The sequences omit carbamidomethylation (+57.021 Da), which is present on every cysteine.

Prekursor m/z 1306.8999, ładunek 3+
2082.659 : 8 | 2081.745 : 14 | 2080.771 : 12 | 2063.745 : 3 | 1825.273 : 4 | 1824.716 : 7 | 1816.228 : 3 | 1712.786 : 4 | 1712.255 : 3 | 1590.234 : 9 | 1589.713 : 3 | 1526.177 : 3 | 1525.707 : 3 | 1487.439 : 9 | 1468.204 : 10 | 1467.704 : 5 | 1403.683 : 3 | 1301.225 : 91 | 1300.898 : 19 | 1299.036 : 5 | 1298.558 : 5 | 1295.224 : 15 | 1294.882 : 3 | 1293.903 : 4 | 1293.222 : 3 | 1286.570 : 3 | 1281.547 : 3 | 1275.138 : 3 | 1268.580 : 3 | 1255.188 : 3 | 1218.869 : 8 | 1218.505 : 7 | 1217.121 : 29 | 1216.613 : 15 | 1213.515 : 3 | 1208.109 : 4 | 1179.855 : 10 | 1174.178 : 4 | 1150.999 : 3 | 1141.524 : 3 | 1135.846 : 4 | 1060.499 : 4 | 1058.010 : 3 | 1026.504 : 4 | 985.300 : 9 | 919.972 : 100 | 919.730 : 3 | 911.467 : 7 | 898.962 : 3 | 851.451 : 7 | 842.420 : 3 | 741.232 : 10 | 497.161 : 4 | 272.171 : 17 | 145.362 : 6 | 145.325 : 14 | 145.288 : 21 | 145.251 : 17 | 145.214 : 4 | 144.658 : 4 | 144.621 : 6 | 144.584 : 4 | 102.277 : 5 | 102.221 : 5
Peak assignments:
ion	m/z
y2 +PR	272.171
y14++	851.451
y15++ +H	919.972
y20++	1216.613
y24++	1467.704
y26++ +ED	1589.713
y29+++ +DED	1179.855
b4	497.161
b6 +ED	741.232
b8 +ED	985.300
b12	1487.439
b17	2080.771
y15-NH3++	911.467
y20-NH3++	1208.109
b17-NH3	2063.745
precursor-H2O+++	1300.898
precursor-NH3+++	1301.225
y20++ M+1	1217.121
y24++ M+1	1468.204
Best candidate: HEDDEDEDEEEDQPRPDHPPQRPSRPEQQEPR
How sure: 0.60

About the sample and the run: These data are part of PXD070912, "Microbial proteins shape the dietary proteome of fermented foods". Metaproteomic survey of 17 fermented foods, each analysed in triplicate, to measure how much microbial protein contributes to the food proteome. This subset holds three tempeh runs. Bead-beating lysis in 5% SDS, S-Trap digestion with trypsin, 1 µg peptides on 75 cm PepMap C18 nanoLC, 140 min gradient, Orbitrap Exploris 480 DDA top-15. The sample: material: tempeh; extract: SDS lysate, S-Trap tryptic peptides. The peptides come from proteins digested with trypsin. MS/MS on Orbitrap Exploris 480, fragmentation by HCD.